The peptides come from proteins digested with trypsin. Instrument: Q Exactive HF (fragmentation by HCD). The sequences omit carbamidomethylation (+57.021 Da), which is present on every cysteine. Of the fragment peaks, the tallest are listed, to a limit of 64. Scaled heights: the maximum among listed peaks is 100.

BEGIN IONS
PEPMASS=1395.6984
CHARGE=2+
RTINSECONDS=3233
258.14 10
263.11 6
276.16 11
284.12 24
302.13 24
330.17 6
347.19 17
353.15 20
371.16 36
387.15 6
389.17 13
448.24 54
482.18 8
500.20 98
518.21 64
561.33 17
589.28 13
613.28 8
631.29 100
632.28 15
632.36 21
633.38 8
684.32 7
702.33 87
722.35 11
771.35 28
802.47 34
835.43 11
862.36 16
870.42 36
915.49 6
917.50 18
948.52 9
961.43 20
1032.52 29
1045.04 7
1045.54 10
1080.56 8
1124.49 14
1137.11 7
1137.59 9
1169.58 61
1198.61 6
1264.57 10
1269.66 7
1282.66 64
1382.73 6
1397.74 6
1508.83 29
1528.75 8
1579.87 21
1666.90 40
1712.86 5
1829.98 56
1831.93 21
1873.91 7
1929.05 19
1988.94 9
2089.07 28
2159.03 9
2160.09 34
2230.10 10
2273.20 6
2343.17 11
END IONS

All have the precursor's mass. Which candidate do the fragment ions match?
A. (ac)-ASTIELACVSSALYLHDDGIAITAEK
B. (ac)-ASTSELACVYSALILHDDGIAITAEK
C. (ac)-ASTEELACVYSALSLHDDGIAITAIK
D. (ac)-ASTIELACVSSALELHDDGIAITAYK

B; (ac)-ASTSELACVYSALILHDDGIAITAEK. The b and y ion matches total 16 for A, 35 for B, 1 for C and 1 for D.

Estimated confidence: near certain
Fragment annotation:
258.14  y2-H2O
276.16  y2
284.12  b3-H2O
302.13  b3
330.17  y3-NH3
347.19  y3
371.16  b4-H2O
389.17  b4
448.24  y4
500.20  b5-H2O
518.21  b5
561.33  y5
613.28  b6-H2O
631.29  b6
632.36  y6
684.32  b7-H2O
702.33  b7
802.47  y8
862.36  b8
915.49  y17²⁺
917.50  y9
961.43  b9
1032.52  y10
1045.04  y19²⁺
1045.54  y19²⁺ M+1
1080.56  y20²⁺
1124.49  b10
1137.11  y21²⁺
1169.58  y11
1282.66  y12
1508.83  y14
1579.87  y15
1666.90  y16
1829.98  y17
1873.91  b17
1929.05  y18
1988.94  b18
2089.07  y19
2159.03  b20
2160.09  y20
2230.10  b21
2273.20  y21
2343.17  b22